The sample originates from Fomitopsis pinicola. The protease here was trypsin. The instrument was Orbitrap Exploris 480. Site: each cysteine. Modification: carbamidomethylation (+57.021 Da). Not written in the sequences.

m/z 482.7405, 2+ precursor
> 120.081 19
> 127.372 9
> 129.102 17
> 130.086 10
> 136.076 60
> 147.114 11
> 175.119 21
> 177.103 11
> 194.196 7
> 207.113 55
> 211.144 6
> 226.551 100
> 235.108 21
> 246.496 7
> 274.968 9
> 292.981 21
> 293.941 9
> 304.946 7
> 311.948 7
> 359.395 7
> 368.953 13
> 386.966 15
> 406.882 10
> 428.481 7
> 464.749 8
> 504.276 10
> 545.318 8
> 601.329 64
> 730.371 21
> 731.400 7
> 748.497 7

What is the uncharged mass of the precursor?
With 1.00728 as the proton mass, (m/z − 1.00728) × 2 = 963.466 Da.

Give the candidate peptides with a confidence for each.
* AYEPSLER (confidence 99%)

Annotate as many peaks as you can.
{"601.329": "y5", "136.076": "Imm-Y", "207.113": "a2", "730.371": "y6", "235.108": "b2", "175.119": "y1", "504.276": "y4"}